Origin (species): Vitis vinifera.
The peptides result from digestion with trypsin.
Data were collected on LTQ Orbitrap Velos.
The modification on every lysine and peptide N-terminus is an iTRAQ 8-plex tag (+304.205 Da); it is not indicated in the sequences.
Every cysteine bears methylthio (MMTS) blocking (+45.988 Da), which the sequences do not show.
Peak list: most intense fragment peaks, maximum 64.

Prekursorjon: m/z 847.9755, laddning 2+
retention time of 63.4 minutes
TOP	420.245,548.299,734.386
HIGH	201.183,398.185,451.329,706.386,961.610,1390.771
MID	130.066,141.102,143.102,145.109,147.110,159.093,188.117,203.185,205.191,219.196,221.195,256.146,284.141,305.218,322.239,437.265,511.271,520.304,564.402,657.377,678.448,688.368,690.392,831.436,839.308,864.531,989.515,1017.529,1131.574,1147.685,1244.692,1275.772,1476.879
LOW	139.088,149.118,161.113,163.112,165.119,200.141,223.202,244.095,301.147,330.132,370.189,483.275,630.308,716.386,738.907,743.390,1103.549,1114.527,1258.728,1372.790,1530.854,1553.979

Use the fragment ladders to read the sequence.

The precursor ion at m/z 847.9755 carries charge 2+, so its neutral mass is 1693.936 Da.

The y series is read from the C-terminus and starts from water plus a proton (19.018):
y1 451.329: +432.311 = K(+304.21)
y2 564.402: +113.073 = L/I
y3 678.448: +114.046 = N
y4 864.531: +186.083 = W
Gap from the last y ion to MH+: 830.41 = an unresolved gap

Take a proton (1.007) as the start and read the b series from the N-terminus:
b1 420.245: +419.238 = D with the terminal +304.21
b2 548.299: +128.054 = Q
b3 734.386: +186.087 = W
b4 831.436: +97.050 = P
b5 1017.529: +186.093 = W
b6 1131.574: +114.045 = N
From: last b ion; to: whole peptide (MH+ - H2O); difference: 545.36 = an unresolved gap

Record: peptide DQWPWNIK, matched; mass 1693.940 Da, calculated. The steps do not tell L from I, so the letters chosen there are not shown by the ladders.

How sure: 0.99
Peak identities:
mz,ion
159.09,imm(W)
256.15,int. WP-CO
284.14,int. WP
305.22,whole tag
398.19,int. PWN
420.25,b1+
451.33,y1+
511.27,int. PWNI
520.30,a2+
548.30,b2+
564.40,y2+
678.45,y3+
706.39,a3+
716.39,b3-H2O+
734.39,b3+
831.44,b4+
864.53,y4+
961.61,y5+
989.52,a5+
1017.53,b5+
1114.53,b6-NH3+
1131.57,b6+
1147.69,y6+
1244.69,b7+
1258.73,y7-NH3+
1275.77,y7+